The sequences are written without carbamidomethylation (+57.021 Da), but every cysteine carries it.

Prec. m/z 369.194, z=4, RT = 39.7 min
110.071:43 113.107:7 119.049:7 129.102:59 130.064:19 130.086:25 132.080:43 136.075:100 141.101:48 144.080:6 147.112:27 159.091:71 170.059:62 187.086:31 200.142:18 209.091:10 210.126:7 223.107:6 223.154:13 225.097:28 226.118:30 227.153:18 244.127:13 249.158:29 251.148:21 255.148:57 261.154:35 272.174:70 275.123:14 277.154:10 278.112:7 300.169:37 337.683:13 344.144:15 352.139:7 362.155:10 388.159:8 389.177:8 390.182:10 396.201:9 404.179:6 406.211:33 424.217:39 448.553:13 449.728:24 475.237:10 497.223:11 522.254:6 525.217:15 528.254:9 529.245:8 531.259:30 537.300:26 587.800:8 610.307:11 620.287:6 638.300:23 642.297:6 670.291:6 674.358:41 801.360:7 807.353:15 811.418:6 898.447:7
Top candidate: LWIYSHHIYNK
Assignment confidence: very strong
PTMs: none | Molecular formula: C72H100N18O16 | Monoisotopic mass: 1472.7565 Da | Matched intensity: 64% | Species: Homo sapiens | Measured neutral mass: 1472.747 Da
Interpreted peaks:
110.071 43 imm(H)
113.107 7 ?
119.049 7 ?
129.102 59 y(1)-H2O
130.064 19 ?
130.086 25 y(1)-NH3
132.080 43 ?
136.075 100 imm(Y)
141.101 48 ?
144.080 6 ?
147.112 27 y(1)
159.091 71 imm(W)
170.059 62 ?
187.086 31 ?
200.142 18 ?
209.091 10 ?
210.126 7 ?
223.107 6 ?
223.154 13 int. HI-CO
225.097 28 int. SH
226.118 30 ?
227.153 18 ?
244.127 13 y(2)-NH3
249.158 29 int. IY-CO
251.148 21 int. HI
255.148 57 ?
261.154 35 y(2)
272.174 70 a(2)
275.123 14 int. HH
277.154 10 int. IY
278.112 7 int. YN
300.169 37 b(2)
337.683 13 y(5)++
344.144 15 int. SHH-H2O
352.139 7 ?
362.155 10 int. SHH
388.159 8 int. YSH
389.177 8 ?
390.182 10 ?
396.201 9 ?
404.179 6 ?
406.211 33 y(6)++
424.217 39 y(3)
448.553 13 ?
449.728 24 y(7)++
475.237 10 int. SHHI
497.223 11 ?
522.254 6 y(8)-H2O++
525.217 15 int. YSHH
528.254 9 int. HIYN
529.245 8 ?
531.259 30 y(8)++
537.300 26 y(4)
587.800 8 y(9)++
610.307 11 ?
620.287 6 ?
638.300 23 ?
642.297 6 ?
670.291 6 ?
674.358 41 y(5)
801.360 7 ?
807.353 15 ?
811.418 6 y(6)
898.447 7 y(7)

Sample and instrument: The sample is from Homo sapiens. The digest was prepared with trypsin. These are HCD spectra.